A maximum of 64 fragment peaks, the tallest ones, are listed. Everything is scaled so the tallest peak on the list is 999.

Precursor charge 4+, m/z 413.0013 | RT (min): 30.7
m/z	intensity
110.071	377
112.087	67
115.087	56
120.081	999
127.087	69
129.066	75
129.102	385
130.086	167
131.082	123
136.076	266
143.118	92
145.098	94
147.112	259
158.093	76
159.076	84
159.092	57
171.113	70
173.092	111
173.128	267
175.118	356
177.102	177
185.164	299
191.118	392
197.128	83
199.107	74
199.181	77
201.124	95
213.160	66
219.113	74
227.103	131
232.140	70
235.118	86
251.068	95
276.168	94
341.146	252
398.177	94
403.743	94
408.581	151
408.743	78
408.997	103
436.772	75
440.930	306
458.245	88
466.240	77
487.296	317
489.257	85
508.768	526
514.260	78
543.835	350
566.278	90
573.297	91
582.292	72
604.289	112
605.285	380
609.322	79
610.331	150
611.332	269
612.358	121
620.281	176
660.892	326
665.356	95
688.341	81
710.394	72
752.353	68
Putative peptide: KSIPHITSDRLLIR (probable)
PTMs: none | Molecular formula: C73H129N23O20 | Precursor mass error: -1.4 ppm | Matched intensity: 26% | Taxon: Mus musculus
Annotation: 110.071 imm H, 112.087 imm R-17, 158.093 y1-17, 175.118 y1, 199.107 b2-17, 408.581 y10^3+, 408.743 parent-17^4+, 408.997 parent-17^4+ isotope, 436.772 y7^2+, 440.930 y11^3+, 487.296 y8^2+, 543.835 y9^2+, 612.358 y10^2+, 660.892 y11^2+

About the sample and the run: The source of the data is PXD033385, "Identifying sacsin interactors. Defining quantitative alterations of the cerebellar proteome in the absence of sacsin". The study covers Homo sapiens and Mus musculus. Conditions of this sample: strain: C57BL/6; material: cerebellum; genotype: Sacs knockout; extract: whole tissue lysate (8 M urea); method: Orbitrap Exploris 480. Enzymatic digestion was performed using trypsin. The experiment used HCD for fragmentation.